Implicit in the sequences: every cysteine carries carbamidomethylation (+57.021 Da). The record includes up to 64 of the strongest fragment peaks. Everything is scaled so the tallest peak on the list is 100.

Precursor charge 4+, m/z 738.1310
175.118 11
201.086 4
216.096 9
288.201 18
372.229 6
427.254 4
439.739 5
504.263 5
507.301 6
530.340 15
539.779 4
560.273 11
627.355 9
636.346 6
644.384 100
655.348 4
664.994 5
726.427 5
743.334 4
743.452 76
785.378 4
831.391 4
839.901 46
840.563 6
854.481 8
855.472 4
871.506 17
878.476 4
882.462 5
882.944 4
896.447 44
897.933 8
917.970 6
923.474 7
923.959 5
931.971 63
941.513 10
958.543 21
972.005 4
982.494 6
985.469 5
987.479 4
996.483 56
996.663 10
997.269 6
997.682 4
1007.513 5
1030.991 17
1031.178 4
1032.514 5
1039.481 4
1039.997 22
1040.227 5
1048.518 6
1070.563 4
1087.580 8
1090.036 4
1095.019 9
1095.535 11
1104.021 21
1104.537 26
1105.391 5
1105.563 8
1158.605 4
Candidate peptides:
  KIQHELEEAEERADIAESQVNK(+114.04)LR | 50%
  KLQHELEEAEERADIAESQVNK(+114.04)LR | 50%
Assigned peaks (first sequence): 644.384 = y4, 743.452 = y5, 931.971 = b16²⁺, 996.483 = b17²⁺, 839.901 = b14²⁺, 896.447 = b15²⁺, 1039.997 = b18²⁺, 1104.021 = b19²⁺, 958.543 = y7, 288.201 = y2, 1030.991 = b18-H2O²⁺, 871.506 = y6, 530.340 = y3, 560.273 = b14³⁺, 175.118 = y1, 1095.535 = b19-NH3²⁺, 941.513 = y7-NH3, 627.355 = y4-NH3, 216.096 = internal-SQ, 1095.019 = b19-H2O²⁺, 854.481 = y6-NH3, 1087.580 = y8, 507.301 = b4, 636.346 = b5, 372.229 = y5²⁺, 439.739 = b7²⁺, 1007.513 = b8, 726.427 = y5-NH3, 504.263 = b8²⁺, 987.479 = b17-H2O²⁺, 831.391 = b14-NH3²⁺, 1070.563 = y8-NH3, 201.086 = internal-EA, 878.476 = b7, 1158.605 = y9, 972.005 = y16²⁺, 539.779 = b9²⁺

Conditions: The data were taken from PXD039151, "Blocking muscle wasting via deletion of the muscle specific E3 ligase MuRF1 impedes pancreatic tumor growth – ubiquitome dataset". The sample originates from Mus musculus. The protease here was trypsin. Acquired on Orbitrap Fusion Lumos with HCD.